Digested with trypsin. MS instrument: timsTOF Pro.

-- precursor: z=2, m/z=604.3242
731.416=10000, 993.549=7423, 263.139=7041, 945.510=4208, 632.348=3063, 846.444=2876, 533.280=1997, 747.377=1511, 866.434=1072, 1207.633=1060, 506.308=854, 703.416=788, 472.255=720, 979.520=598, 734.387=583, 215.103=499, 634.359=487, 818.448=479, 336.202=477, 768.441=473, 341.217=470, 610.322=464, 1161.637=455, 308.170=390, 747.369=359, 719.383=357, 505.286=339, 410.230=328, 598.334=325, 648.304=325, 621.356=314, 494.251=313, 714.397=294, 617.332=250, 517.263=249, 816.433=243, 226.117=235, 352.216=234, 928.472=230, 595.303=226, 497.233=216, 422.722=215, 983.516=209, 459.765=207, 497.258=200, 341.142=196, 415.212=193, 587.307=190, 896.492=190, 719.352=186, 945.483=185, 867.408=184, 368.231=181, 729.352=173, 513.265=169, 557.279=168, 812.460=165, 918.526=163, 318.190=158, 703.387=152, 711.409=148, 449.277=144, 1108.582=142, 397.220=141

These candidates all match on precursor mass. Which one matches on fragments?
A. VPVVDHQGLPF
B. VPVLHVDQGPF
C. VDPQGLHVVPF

Best fit: C

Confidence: 0.99
Peak annotations: b2 (215.103) | internal-PQ (226.117) | y2 (263.139) | internal-GLH (308.170) | internal-HVV (336.202) | internal-DPQ (341.142) | b8-NH3^2+ (415.212) | b5 (497.233) | b10-NH3^2+ (513.265) | internal-PQGLH (533.280) | y5 (598.334) | b6 (610.322) | internal-PQGLHV (632.348) | y6 (711.409) | a7 (719.383) | b7 (747.377) | y7 (768.441) | a8 (818.448) | b8 (846.444) | y8 (896.492) | b9 (945.510) | y9 (993.549) | y10 (1108.582)